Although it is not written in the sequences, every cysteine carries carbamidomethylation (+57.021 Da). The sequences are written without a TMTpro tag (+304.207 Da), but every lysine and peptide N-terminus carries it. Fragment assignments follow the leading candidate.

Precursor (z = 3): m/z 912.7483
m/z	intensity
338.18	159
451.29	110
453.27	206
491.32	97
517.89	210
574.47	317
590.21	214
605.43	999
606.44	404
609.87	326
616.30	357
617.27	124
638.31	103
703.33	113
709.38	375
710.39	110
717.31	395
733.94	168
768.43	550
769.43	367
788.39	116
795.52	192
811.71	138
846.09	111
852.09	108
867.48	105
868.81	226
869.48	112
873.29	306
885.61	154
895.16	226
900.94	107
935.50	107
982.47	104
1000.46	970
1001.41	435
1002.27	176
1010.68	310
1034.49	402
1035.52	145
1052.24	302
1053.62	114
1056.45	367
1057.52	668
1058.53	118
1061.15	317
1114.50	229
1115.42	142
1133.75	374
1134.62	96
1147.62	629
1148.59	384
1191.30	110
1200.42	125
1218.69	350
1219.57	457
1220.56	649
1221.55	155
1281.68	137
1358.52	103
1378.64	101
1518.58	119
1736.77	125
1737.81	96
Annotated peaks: 1000.46 -> y(8); 1147.62 -> b(7); 1001.41 -> y(8) M+1; 1034.49 -> b(6); 717.31 -> y(5); 1148.59 -> b(7) M+1; 709.38 -> b(3); 1133.75 -> b(17)-H2O^2+; 616.30 -> y(4); 1218.69 -> b(8); 609.87 -> b(8)^2+; 574.47 -> b(7)^2+; 1061.15 -> b(16)^2+; 1010.68 -> b(15)^2+; 1052.24 -> b(16)-H2O^2+; 1114.50 -> y(9); 868.81 -> b(12)^2+; 517.89 -> b(6)^2+; 453.27 -> y(3); 795.52 -> y(13)^2+; 338.18 -> y(2); 1035.52 -> b(6) M+1; 1115.42 -> y(9) M+1; 811.71 -> b(11)^2+; 1281.68 -> b(19)^2+; 1200.42 -> b(18)^2+; 1736.77 -> b(12); 617.27 -> y(4) M+1; 1518.58 -> y(12); 788.39 -> y(6); 710.39 -> b(3) M+1; 1191.30 -> b(18)-H2O^2+; 852.09 -> y(14)^2+; 935.50 -> b(5); 982.47 -> y(8)-H2O; 638.31 -> b(2); 1358.52 -> y(11); 1378.64 -> b(9); 491.32 -> b(1); 1737.81 -> b(12) M+1
Leading candidate: WM[+15.9949]APEVIACDENPDATYDYR - 95%
Modifications: oxidation on M2; Monoisotopic mass: 2735.2168 Da; Cleavages seen: 16 of 19; Measured neutral mass: 2735.223 Da; Residues whose order the peaks leave open: P4-E5, D10-E11, P13-D14

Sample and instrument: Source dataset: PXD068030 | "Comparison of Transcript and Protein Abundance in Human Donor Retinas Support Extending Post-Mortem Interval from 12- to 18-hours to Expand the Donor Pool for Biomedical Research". The sample under study is from Homo sapiens. The sample: material: retina (macular punch inferior to fovea); mixed in multiplex: post-mortem interval 12 h and 18 h, 7 donors; fraction: high pH fraction 20% acetonitrile. Proteins were cut into peptides with trypsin. Spectra were acquired by CID fragmentation; the instrument was Orbitrap Eclipse. Fragment m/z values are accurate only to about 0.5.